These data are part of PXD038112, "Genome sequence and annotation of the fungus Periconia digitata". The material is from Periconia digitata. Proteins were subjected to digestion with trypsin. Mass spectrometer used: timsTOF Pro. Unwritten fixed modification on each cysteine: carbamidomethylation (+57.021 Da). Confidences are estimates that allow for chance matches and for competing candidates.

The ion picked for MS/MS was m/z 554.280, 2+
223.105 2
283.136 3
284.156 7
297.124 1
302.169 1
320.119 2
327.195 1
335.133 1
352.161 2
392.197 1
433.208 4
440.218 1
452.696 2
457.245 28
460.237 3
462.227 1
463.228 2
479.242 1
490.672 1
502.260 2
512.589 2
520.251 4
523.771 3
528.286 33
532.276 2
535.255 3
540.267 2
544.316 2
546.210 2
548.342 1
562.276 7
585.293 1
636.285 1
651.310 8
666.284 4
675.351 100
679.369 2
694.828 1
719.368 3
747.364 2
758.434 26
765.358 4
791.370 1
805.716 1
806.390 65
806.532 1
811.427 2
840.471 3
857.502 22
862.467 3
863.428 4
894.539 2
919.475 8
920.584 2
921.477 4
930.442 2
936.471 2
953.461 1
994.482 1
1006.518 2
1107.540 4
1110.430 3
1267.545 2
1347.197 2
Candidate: TSLMFAPGQR
Reliability: 99%
Other possibilities: none close
Mods: none | Theoretical neutral mass: 1106.5543 Da | Intensity explained: 63% | Cleavages seen: 6 of 9 | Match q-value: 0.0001 | Protein match: Beta-lactamase-related domain-containing protein (PDIGIT_LOCUS13960, A0A9W4XU56)
Matched peaks:
223.105 2 n/a
283.136 3 int PGQ
284.156 7 b_3-H2O
297.124 1 n/a
302.169 1 b_3
320.119 2 n/a
327.195 1 n/a
335.133 1 n/a
352.161 2 n/a
392.197 1 int LMF
433.208 4 b_4
440.218 1 y_4-NH3
452.696 2 n/a
457.245 28 y_4
460.237 3 y_8(2+)
462.227 1 n/a
463.228 2 n/a
479.242 1 n/a
490.672 1 n/a
502.260 2 n/a
512.589 2 n/a
520.251 4 n/a
523.771 3 n/a
528.286 33 y_5
532.276 2 n/a
535.255 3 n/a
540.267 2 n/a
544.316 2 n/a
546.210 2 n/a
548.342 1 n/a
562.276 7 n/a
585.293 1 n/a
636.285 1 n/a
651.310 8 b_6
666.284 4 n/a
675.351 100 y_6
679.369 2 n/a
694.828 1 n/a
719.368 3 n/a
747.364 2 n/a
758.434 26 n/a
765.358 4 n/a
791.370 1 n/a
805.716 1 n/a
806.390 65 y_7
806.532 1 n/a
811.427 2 n/a
840.471 3 n/a
857.502 22 n/a
862.467 3 n/a
863.428 4 n/a
894.539 2 n/a
919.475 8 y_8
920.584 2 n/a
921.477 4 n/a
930.442 2 n/a
936.471 2 n/a
953.461 1 n/a
994.482 1 n/a
1006.518 2 y_9
1107.540 4 n/a
1110.430 3 n/a
1267.545 2 n/a
1347.197 2 n/a